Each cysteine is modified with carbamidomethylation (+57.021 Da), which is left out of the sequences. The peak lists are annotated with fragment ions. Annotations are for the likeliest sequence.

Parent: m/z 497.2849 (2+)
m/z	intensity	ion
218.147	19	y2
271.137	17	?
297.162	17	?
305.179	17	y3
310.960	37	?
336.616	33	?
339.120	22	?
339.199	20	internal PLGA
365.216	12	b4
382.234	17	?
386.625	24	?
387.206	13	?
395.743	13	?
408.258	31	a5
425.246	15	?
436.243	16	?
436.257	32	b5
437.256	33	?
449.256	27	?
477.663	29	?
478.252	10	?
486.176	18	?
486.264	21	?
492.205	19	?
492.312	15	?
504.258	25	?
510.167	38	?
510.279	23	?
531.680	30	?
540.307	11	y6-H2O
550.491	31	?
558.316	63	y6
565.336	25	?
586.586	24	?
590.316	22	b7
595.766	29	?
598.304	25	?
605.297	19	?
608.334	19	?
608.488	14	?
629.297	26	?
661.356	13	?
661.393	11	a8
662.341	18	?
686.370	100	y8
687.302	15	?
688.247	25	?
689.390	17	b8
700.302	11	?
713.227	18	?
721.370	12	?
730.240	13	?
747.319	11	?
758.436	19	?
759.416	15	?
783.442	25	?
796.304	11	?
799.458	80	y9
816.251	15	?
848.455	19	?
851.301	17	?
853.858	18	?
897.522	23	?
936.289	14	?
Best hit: PPLGAPGVSAK - confident, 99%
Modifications: none; Molecular formula: C45H76N12O13; Precursor mass error: -10.3 ppm; Backbone bonds with an ion: 7 of 10; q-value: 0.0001; Observed mass: 992.555 Da; Stretches of unproven order: P6-G7, A10-K11

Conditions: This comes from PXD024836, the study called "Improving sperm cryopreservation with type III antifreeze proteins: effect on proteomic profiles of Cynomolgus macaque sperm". Experimental condition: organism: Macaca fascicularis; material: sperm. Peptides were generated by digestion with trypsin. Data acquired on timsTOF Pro.